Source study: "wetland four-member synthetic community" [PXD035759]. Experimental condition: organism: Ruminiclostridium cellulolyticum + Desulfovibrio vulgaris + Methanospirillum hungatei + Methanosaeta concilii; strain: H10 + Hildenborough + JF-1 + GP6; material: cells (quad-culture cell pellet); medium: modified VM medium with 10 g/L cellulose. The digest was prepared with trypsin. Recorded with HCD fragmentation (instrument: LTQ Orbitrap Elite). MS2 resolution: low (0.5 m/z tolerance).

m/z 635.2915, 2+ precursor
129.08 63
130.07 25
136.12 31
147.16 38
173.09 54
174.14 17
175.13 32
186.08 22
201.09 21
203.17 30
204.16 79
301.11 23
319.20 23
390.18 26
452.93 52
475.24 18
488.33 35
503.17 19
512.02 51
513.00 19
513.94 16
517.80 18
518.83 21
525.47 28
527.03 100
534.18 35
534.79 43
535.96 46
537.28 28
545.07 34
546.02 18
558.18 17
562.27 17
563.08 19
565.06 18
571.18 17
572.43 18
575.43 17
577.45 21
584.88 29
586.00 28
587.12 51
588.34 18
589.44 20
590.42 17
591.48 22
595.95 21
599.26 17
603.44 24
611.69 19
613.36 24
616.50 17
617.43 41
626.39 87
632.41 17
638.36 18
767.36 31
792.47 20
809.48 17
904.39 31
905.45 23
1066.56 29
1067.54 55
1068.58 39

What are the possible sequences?
TTYHETFADGK
How sure: almost certain
Runners-up: none found

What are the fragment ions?
y1 147.16 | y2 204.16 | y3 319.20 | y4 390.18 | y5 537.28 | y6 638.36 | y7 767.36 | y8 904.39 | y8^2 452.93 | y9 1067.54 | y10^2 584.88 | b2 203.17 | b4 503.17 | b5 632.41 | b9 1066.56 | y1-H2O 129.08 | a2 175.13 | a4 475.24 | y2-H2O or b2-NH3 186.08 | y9^2 or b9^2 534.18 | p-H2O^2 626.39 | imm Y 136.12 | y8+i 905.45 | y9+i 1068.58

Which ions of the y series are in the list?
y1, y2, y3, y4, y5, y6, y7, y8, y9 and y10.

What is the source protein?
Beta-xylanase (Ccel_2320, B8I5C0, Ruminiclostridium cellulolyticum), residues 33 to 43.